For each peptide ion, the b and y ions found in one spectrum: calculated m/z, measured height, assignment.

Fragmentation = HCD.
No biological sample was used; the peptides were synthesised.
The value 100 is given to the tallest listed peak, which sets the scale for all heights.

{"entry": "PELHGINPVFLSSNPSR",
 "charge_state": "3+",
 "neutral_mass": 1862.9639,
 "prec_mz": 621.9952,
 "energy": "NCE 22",
 "peak_list": [[175.119, 5, "y1"], [227.103, 4, "b2"], [359.204, 20, "y3"], [380.701, 10, "y7++"], [381.201, 16, "b7++"], [429.727, 81, "b8++"], [454.235, 21, "y8++"], [473.247, 12, "y4"], [479.261, 97, "b9++"], [552.296, 12, "y10++"], [552.795, 93, "b10++"], [560.279, 33, "y5"], [609.338, 48, "b11++"], [647.311, 87, "y6"], [652.854, 26, "b12++"], [753.391, 16, "b14++"], [760.395, 50, "y7"], [761.394, 35, "b7"], [907.463, 100, "y8"], [957.515, 27, "b9"], [1104.584, 9, "b10"]]}

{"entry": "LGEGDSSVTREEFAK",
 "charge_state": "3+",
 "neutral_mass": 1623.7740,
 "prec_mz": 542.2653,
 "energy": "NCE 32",
 "peak_list": [[147.113, 9, "y1"], [171.113, 14, "b2"], [183.113, 1, "y3++"], [218.150, 7, "y2"], [300.155, 2, "b3"], [357.177, 1, "b4"], [365.218, 5, "y3"], [390.206, 1, "y6++"], [440.730, 1, "y7++"], [472.204, 1, "b5"], [490.264, 2, "y8++"], [494.261, 2, "y4"], [533.780, 4, "y9++"], [566.267, 1, "b11++"], [577.296, 20, "y10++"], [623.304, 1, "y5"], [630.789, 1, "b12++"], [634.810, 6, "y11++"], [663.320, 37, "y12++"], [727.842, 30, "y13++"], [739.842, 1, "b14++"], [756.352, 100, "y14++"], [779.405, 1, "y6"], [880.452, 3, "y7"], [979.521, 2, "y8"], [1066.553, 2, "y9"], [1153.585, 2, "y10"], [1260.570, 1, "b12"], [1268.612, 1, "y11"], [1325.633, 1, "y12"]]}

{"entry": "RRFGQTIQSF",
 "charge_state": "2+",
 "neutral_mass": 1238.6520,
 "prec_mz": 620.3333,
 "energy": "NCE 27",
 "peak_list": [[166.086, 29, "y1"], [253.118, 54, "y2"], [313.210, 13, "b2"], [373.706, 18, "b6++"], [381.177, 26, "y3"], [430.248, 33, "b7++"], [460.278, 7, "b3"], [494.278, 100, "b8++"], [517.299, 4, "b4"], [537.794, 84, "b9++"], [645.358, 3, "b5"], [859.490, 9, "b7"], [927.457, 5, "y8"], [987.548, 4, "b8"], [1083.558, 8, "y9"]]}

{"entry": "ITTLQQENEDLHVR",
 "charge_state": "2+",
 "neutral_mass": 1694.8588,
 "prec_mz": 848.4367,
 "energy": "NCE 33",
 "peak_list": [[175.119, 33, "y1"], [215.139, 40, "b2"], [274.187, 31, "y2"], [316.187, 24, "b3"], [411.246, 56, "y3"], [429.271, 10, "b4"], [441.725, 2, "y7++"], [506.246, 1, "y8++"], [524.330, 64, "y4"], [557.329, 8, "b5"], [570.276, 4, "y9++"], [634.305, 9, "y10++"], [639.357, 30, "y5"], [685.388, 3, "b6"], [690.847, 12, "y11++"], [741.371, 13, "y12++"], [768.400, 18, "y6"], [791.895, 11, "y13++"], [814.430, 2, "b7"], [882.443, 55, "y7"], [1011.485, 76, "y8"], [1057.516, 1, "b9"], [1139.544, 100, "y9"], [1172.543, 1, "b10"], [1267.603, 72, "y10"], [1285.627, 1, "b11"], [1380.687, 19, "y11"], [1422.686, 4, "b12"], [1481.734, 16, "y12"], [1521.754, 1, "b13"], [1582.782, 2, "y13"]]}

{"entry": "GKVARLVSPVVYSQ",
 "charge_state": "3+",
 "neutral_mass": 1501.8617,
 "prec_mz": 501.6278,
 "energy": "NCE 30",
 "peak_list": [[147.076, 87, "y1"], [186.124, 10, "b2"], [234.108, 82, "y2"], [285.192, 3, "b3"], [356.229, 1, "b4"], [362.745, 3, "b7++"], [397.172, 9, "y3"], [406.261, 8, "b8++"], [454.787, 35, "b9++"], [504.322, 100, "b10++"], [512.330, 1, "b5"], [553.856, 89, "b11++"], [625.414, 2, "b6"], [635.388, 16, "b12++"], [678.904, 4, "b13++"], [692.361, 1, "y6"], [724.483, 10, "b7"], [811.515, 8, "b8"], [908.568, 1, "b9"], [1007.636, 23, "b10"], [1106.704, 20, "b11"]]}

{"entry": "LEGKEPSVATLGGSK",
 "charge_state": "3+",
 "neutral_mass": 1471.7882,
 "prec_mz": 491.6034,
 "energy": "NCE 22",
 "peak_list": [[147.113, 13, "y1"], [243.134, 35, "b2"], [317.182, 8, "y7++"], [348.188, 18, "y4"], [371.193, 7, "b7++"], [420.727, 18, "b8++"], [456.245, 22, "b9++"], [458.759, 7, "y10++"], [461.272, 10, "y5"], [506.769, 9, "b10++"], [557.293, 15, "b5"], [562.320, 36, "y6"], [563.311, 8, "b11++"], [615.838, 100, "y13++"], [633.357, 47, "y7"], [680.359, 48, "y14++"], [732.425, 9, "y8"], [741.378, 13, "b7"], [840.446, 12, "b8"], [916.510, 9, "y10"]]}